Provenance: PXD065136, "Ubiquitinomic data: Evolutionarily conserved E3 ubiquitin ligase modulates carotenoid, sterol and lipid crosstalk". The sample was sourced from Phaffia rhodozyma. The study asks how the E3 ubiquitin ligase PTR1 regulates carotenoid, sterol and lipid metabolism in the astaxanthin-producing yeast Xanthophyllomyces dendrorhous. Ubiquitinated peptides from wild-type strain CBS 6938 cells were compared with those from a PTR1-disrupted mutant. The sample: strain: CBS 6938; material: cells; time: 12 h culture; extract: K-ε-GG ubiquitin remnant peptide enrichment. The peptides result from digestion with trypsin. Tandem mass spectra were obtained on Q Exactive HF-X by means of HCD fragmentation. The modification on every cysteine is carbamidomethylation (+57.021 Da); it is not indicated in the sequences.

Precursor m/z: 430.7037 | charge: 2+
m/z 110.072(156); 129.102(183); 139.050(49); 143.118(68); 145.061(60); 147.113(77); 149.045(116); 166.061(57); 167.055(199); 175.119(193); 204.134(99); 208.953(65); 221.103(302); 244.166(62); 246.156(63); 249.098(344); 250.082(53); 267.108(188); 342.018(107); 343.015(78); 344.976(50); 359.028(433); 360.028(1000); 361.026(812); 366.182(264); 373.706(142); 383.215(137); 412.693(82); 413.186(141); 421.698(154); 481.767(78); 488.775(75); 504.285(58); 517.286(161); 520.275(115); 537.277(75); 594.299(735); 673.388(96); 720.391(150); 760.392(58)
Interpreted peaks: {"y1": 175.12, "y4": 537.28, "y5": 594.30, "y6++": 366.18, "b2": 267.11, "b2-H2O": 249.10, "parent-H2O++": 421.70, "immonium H": 110.07}
Hits:
#1 EHGTNFR | 99%
Calculated monoisotopic mass: 859.3937 Da | Error: -0.9 ppm | Share of listed intensity explained: 29% | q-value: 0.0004